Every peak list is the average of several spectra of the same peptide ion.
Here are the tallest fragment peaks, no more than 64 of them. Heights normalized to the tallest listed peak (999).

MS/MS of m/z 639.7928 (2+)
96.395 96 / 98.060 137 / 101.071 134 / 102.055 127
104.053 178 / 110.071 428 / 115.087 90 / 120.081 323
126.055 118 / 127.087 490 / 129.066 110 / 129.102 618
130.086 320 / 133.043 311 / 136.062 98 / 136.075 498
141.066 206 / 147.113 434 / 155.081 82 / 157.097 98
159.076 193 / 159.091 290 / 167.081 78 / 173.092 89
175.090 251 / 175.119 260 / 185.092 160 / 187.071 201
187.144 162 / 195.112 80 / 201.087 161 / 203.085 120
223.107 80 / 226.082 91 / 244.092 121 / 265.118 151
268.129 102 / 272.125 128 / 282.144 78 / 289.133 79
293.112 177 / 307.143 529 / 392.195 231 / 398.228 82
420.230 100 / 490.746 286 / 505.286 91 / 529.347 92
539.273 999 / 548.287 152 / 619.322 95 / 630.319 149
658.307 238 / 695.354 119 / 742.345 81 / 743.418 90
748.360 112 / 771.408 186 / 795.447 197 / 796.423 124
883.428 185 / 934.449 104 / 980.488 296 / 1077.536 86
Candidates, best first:
  ADGTWENIGGMK	99%
Modifications: none; Molecular formula: C54H83N15O19S; Monoisotopic mass: 1277.5710 Da; Matched intensity: 25%; Bonds covered: 8 of 11
Fragment assignments: 147.113 y1 +K; 392.195 y4 +GGM; 505.286 y5 +I; 619.322 y6 +N; 748.360 y7 +E; 934.449 y8 +W; 187.071 b2 +AD; 244.092 b3 +G; 129.102 y1-H2O; 130.086 y1-NH3; 226.082 b3-H2O; 159.076 a2; 102.055 E immonium; 104.053 M immonium; 159.091 W immonium

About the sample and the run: Species of origin: Escherichia coli. Fragment ions were generated by HCD.